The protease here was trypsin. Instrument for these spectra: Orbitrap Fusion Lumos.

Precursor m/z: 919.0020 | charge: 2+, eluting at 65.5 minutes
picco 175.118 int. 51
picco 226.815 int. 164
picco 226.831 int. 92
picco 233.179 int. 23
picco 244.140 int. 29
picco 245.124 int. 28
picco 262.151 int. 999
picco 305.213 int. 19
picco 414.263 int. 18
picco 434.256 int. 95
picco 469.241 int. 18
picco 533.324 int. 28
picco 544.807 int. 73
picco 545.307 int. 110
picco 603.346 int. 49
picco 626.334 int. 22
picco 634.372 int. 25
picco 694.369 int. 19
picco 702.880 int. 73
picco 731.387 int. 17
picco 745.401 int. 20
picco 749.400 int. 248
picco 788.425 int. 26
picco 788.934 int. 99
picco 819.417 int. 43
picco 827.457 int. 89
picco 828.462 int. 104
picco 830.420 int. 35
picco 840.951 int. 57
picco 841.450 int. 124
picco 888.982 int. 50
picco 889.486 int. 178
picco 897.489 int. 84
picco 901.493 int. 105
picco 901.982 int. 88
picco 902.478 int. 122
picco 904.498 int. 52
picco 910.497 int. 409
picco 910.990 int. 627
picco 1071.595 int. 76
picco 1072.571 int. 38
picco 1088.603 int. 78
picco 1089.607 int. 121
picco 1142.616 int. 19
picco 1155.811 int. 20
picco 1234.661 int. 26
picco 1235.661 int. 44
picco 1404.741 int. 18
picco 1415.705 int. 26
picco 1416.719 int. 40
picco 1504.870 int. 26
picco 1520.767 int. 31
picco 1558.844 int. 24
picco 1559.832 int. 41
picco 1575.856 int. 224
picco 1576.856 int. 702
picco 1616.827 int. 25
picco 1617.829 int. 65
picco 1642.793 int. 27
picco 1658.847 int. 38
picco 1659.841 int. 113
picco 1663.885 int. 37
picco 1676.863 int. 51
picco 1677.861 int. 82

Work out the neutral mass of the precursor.
1835.989 Da, found by subtracting 1.00728 from the m/z and multiplying the difference by 2.

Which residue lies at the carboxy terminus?
Arginine, R.

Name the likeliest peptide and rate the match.
[+304.2071]-Q[+0.9840]VTDLRSELLDSR
Estimated confidence: 98%

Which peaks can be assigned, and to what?
| m/z | ion |
|---|---|
| 175.118 | y1 |
| 244.140 | y2-H2O |
| 245.124 | y2-NH3 |
| 262.151 | y2 |
| 305.213 | tag ion |
| 434.256 | b1 |
| 533.324 | b2 |
| 544.807 | y9++ |
| 603.346 | y5 |
| 634.372 | b3 |
| 731.387 | b4-H2O |
| 749.400 | b4 |
| 788.425 | b11++ |
| 819.417 | y7 |
| 910.497 | parent-NH3++ |
| 1088.603 | y9 |
| 1234.661 | b8 |
| 1575.856 | b11 |

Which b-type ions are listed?
b1, b2, b3, b4, b8 and b11.